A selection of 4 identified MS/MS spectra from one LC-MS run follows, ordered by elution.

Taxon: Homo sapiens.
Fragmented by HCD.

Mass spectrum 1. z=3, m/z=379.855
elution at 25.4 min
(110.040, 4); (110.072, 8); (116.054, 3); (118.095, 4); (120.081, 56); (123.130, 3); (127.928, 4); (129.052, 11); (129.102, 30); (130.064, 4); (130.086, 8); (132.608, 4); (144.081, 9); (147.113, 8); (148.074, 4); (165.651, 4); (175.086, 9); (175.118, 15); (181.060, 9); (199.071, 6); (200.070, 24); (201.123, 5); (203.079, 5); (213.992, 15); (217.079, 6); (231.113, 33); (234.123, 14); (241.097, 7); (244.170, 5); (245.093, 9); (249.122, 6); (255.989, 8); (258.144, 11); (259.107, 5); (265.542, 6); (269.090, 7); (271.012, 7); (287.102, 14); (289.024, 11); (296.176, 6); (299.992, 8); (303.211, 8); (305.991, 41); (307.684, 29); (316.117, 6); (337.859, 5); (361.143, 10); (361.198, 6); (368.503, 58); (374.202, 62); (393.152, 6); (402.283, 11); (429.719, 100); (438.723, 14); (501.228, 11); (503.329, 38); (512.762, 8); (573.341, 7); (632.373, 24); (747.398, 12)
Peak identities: 147.113 y1+, 303.211 y2+, 402.283 y3+, 503.329 y4+, 632.373 y5+, 747.398 y6+, 374.202 y6++, 438.723 y7++, 129.102 y1-H2O+, 130.086 y1-NH3+, 307.684 y5-H2O++, 429.719 y7-H2O++, 245.093 b2-NH3+, 234.123 a2+, 201.123 internal-TV, 120.081 F immonium
Proposed peptides:
* NFEDETVRK - very high
Chemical formula: C48H76N14O18 | Bond coverage: 7 of 8 | Measured neutral mass: 1136.543 Da

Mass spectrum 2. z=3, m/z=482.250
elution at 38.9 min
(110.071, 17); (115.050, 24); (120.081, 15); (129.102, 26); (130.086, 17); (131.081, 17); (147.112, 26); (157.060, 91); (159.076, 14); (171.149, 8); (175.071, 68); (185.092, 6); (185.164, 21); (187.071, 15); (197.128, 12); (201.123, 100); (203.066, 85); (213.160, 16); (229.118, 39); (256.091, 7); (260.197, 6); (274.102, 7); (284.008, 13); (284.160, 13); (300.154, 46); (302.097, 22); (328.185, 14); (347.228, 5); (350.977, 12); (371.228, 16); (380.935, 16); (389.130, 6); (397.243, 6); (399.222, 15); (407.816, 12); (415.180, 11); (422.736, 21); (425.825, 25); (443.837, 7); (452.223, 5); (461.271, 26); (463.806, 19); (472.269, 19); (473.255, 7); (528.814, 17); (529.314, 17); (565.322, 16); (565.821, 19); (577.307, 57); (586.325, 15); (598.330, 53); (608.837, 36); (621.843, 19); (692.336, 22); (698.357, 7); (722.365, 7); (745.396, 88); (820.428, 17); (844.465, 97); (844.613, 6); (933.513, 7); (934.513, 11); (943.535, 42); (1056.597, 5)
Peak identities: 147.112 y1+, 260.197 y2+, 347.228 y3+, 461.271 y4+, 598.330 y5+, 745.396 y6+, 844.465 y7+, 422.736 y7++, 943.535 y8+, 472.269 y8++, 528.814 y9++, 586.325 y10++, 621.843 y11++, 203.066 b2+, 274.102 b3+, 389.130 b4+, 129.102 y1-H2O+, 130.086 y1-NH3+, 256.091 b3-H2O+, 175.071 a2+, 159.076 internal-DA-CO, 185.164 internal-LV-CO, 187.071 internal-DA, 201.123 internal-SL, 213.160 internal-LV, 229.118 internal-DL, 300.154 internal-ADL, 302.097 internal-DAD, 328.185 internal-DLV, 399.222 internal-ADLV, 415.180 internal-DADL, 452.223 internal-HNSL, 110.071 H immonium, 120.081 F immonium, 529.314 y9++ iso1
Proposed peptides:
* SDADLVVFHNSLK - very high
Chemical formula: C64H101N17O21 | Bond coverage: 11 of 12 | Measured neutral mass: 1443.728 Da

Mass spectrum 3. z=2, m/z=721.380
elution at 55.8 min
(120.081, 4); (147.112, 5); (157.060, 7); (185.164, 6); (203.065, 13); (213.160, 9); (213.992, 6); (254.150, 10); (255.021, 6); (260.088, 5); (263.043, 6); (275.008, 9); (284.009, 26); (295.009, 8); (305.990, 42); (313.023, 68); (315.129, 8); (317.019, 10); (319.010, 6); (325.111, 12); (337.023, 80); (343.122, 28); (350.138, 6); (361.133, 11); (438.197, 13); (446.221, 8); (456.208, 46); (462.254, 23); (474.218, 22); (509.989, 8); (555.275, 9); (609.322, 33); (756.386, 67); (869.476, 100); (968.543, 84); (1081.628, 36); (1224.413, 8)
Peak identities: 147.112 y1+, 462.254 y4+, 609.322 y5+, 756.386 y6+, 869.476 y7+, 968.543 y8+, 1081.628 y9+, 203.065 b2+, 260.088 b3+, 361.133 b4+, 474.218 b5+, 343.122 b4-H2O+, 456.208 b5-H2O+, 555.275 b6-H2O+, 446.221 a5+, 185.164 internal-LV-CO, 213.160 internal-LV, 120.081 F immonium
Proposed peptides:
* SDGTLVLFFSDLK - very high
Chemical formula: C67H104N14O21 | Bond coverage: 9 of 12 | Measured neutral mass: 1440.745 Da

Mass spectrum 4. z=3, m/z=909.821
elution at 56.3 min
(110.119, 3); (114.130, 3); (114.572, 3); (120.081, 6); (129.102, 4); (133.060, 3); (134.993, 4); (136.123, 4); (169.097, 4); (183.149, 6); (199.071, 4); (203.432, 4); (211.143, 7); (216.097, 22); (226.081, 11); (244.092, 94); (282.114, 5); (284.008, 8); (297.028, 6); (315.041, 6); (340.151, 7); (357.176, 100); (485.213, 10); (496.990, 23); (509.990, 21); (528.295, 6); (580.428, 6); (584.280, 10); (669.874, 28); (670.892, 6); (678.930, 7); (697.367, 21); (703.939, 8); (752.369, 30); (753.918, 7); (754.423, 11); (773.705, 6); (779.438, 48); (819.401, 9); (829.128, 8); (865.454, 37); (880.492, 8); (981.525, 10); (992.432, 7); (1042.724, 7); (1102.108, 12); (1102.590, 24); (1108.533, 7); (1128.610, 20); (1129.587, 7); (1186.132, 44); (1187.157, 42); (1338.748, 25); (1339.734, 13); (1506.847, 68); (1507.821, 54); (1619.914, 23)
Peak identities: 779.438 y7+, 880.492 y8+, 981.525 y9+, 1128.610 y10+, 1338.748 y12+, 669.874 y12++, 1506.847 y14+, 753.918 y14++, 1619.914 y15+, 1102.108 y20++, 1186.132 y22++, 244.092 b2+, 357.176 b3+, 1108.533 b10+, 129.102 y1-H2O+, 226.081 b2-H2O+, 340.151 b3-NH3+, 992.432 b9-NH3+, 216.097 a2+, 169.097 internal-PA, 183.149 internal-LP-CO, 211.143 internal-LP, 485.213 internal-PSWN, 584.280 internal-PSWNV, 697.367 internal-PSWNVL, 120.081 F immonium, 754.423 y14++ iso1
Proposed peptides:
* NELPAPSWNVLPAPLFTTPGHLLDK - high
Chemical formula: C128H195N31O35 | Bond coverage: 10 of 24 | Measured neutral mass: 2726.441 Da